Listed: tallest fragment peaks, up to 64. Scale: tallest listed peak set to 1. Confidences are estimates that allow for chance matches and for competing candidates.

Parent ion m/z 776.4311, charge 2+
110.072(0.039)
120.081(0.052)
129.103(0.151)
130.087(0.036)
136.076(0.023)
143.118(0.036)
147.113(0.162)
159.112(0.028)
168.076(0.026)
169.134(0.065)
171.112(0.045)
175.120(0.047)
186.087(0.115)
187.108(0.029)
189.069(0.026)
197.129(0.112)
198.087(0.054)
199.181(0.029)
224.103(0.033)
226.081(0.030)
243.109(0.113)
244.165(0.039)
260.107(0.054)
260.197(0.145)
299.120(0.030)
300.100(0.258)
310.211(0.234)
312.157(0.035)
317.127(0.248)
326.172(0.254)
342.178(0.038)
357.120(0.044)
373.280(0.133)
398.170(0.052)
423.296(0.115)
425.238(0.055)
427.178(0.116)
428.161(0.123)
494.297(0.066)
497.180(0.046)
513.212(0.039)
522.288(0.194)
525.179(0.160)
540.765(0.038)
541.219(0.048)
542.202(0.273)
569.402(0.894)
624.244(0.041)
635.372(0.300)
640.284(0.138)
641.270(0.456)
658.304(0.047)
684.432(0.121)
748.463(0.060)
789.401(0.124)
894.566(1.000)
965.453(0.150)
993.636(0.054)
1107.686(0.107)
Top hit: QGMQNVPIDPVLIK (0.99)
Modified residues: none
Calculated mass: 1550.8490 Da
Matched intensity: 85%
Cleavages seen: 10 of 13
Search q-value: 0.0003
Order not fixed by the main ion series: Q1-G2, P7-I8, P10-V11
Peak labels:
- y1-H2O, 129.10
- y1-NH3, 130.09
- y1, 147.11
- b2-H2O, 168.08
- internal-VP-CO, 169.13
- b2, 186.09
- internal-GM, 189.07
- internal-VP, 197.13
- internal-QN, 243.11
- internal-MQ, 260.11
- y2, 260.20
- b3-H2O, 299.12
- b3-NH3, 300.10
- internal-VPI, 310.21
- internal-DPV, 312.16
- b3, 317.13
- internal-PID, 326.17
- internal-QNV, 342.18
- y3, 373.28
- internal-PVLI, 423.30
- internal-VPID, 425.24
- b4-H2O, 427.18
- b4-NH3, 428.16
- internal-PIDPV, 522.29
- b5-H2O, 541.22
- b5-NH3, 542.20
- y5, 569.40
- internal-PIDPVL, 635.37
- b6-H2O, 640.28
- b6-NH3, 641.27
- b6, 658.30
- y6, 684.43
- y8, 894.57
- b9-H2O, 965.45
- y9, 993.64
- y10, 1107.69

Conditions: Enzymatic digestion was performed using trypsin. Source instrument: Q Exactive.